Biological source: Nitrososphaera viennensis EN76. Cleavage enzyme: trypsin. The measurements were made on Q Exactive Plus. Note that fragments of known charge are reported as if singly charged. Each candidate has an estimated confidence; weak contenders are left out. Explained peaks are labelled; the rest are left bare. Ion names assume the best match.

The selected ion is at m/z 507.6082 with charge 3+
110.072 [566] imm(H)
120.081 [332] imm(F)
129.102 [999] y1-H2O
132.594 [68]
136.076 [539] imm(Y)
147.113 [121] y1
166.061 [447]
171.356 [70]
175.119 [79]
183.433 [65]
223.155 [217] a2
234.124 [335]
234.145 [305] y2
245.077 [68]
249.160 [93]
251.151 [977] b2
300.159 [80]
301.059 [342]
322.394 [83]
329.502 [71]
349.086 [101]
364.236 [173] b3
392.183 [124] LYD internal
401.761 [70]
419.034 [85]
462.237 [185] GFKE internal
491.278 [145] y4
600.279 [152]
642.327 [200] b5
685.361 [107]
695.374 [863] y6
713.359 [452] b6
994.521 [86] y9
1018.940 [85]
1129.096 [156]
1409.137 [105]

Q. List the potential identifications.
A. LHLYDALGFKESK
Conf.: high

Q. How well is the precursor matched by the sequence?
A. Calc. m/z 507.6084, error -0.5 ppm.

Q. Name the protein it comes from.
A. Putative carbon-nitrogen hydrolase (NVIE_020370, A0A060HI87), residues 115 to 127.

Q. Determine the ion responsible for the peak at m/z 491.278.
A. Ion: y4. m/z: 491.278. Corresponds to the last 4 residues (KESK), charge 1+.

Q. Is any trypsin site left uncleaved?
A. Missed after K10; count 1.